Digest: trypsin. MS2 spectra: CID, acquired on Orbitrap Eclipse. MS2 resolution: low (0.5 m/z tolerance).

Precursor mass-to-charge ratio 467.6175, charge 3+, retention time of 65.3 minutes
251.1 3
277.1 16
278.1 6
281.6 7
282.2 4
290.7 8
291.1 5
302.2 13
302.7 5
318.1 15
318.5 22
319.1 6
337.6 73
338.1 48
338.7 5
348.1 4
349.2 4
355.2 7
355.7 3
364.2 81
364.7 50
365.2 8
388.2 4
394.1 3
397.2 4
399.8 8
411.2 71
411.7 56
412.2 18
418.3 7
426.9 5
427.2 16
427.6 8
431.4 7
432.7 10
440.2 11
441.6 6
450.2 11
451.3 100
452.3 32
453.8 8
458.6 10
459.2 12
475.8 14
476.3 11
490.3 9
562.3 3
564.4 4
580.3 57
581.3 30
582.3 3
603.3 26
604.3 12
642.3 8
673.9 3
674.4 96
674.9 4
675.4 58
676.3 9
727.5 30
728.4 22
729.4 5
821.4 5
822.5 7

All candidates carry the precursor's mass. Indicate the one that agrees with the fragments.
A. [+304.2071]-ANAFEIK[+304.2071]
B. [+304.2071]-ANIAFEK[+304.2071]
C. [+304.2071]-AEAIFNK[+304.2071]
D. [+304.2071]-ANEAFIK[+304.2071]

Option B. A count of matched b and y ions gives 3 for A, 10 for B, 1 for C and 3 for D.

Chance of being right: 0.99
Labelled peaks: {"451.3": "y1", "674.4": "b4", "364.2": "y3^2+", "337.6": "b4^2+", "411.2": "b5^2+", "580.3": "y2", "452.3": "y1 isotope", "727.5": "y3", "603.3": "b3", "475.8": "b6^2+", "604.3": "b3 isotope", "490.3": "b2", "399.8": "y4^2+", "290.7": "y2^2+", "821.4": "b5"}